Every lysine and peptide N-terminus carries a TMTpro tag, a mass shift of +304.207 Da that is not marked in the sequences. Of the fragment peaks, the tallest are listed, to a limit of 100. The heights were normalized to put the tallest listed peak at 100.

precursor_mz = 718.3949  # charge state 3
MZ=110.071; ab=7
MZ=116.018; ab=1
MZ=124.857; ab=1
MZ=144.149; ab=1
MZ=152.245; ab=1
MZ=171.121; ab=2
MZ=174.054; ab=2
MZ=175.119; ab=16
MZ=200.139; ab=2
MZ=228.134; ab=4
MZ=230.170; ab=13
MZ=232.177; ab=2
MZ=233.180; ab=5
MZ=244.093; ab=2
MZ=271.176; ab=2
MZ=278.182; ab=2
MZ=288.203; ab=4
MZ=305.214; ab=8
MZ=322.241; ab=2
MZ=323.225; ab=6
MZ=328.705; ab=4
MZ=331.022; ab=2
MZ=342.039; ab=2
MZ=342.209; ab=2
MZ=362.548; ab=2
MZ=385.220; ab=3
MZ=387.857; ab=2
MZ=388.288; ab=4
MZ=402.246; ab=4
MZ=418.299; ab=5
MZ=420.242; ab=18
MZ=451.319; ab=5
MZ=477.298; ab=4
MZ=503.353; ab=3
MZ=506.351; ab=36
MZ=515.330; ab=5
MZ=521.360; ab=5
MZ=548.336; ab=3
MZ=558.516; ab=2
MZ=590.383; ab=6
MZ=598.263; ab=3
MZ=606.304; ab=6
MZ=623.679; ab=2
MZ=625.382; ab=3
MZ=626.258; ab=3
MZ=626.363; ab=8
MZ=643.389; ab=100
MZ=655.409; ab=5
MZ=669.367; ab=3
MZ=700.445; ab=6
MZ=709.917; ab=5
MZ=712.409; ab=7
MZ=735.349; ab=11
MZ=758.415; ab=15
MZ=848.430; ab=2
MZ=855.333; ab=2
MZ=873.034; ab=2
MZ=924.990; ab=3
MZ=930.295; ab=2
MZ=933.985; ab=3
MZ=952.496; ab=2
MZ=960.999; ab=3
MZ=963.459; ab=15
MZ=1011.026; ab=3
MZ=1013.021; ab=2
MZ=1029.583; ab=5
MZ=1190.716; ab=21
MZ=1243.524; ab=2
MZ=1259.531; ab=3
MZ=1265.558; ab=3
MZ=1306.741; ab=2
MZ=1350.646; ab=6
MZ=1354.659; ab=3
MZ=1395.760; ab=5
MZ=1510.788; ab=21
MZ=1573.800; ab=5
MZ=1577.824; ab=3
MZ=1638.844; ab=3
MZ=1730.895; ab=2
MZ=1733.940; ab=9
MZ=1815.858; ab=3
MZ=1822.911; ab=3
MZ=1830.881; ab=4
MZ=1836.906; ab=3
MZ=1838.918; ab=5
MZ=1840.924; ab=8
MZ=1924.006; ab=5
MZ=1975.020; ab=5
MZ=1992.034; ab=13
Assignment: DGEEIDKN(deam)QINIR (confidence 0.99)
Modified residues: deamidation on N8; Elemental formula: C79[13C]14H155N21[15N]4O32; Matched intensity: 53%; Cleavages seen: 11 of 12; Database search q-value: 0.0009; Protein match: Myosin-binding protein C, slow-type (Mybpc1, A0A571BEN1); Measured neutral mass: 2152.163 Da; Order not shown by the fragments: G2-E3
Fragment ions:
643.39  y5
1510.79  b8
1190.72  y7
420.24  b1
175.12  y1
963.46  b6
758.42  y6
735.35  b4
1733.94  y12
305.21  whole tag
626.36  y5-NH3
606.30  b3
515.33  y4
709.92  y9++
1395.76  b7
228.13  internal IN
288.20  y2
402.25  y3
385.22  y3-NH3
548.34  internal DK
1638.84  b9
848.43  b5
271.18  y2-NH3
200.14  internal IN-CO
244.09  internal N(deam)Q

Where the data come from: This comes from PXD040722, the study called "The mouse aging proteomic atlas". The sample is from Mus musculus. Conditions of this sample: strain: C57BL/6J; genotype: wild type; mixed in run: ages 6, 15, 24 and 30 months. The protease used was trypsin. Acquired on Orbitrap Fusion Lumos.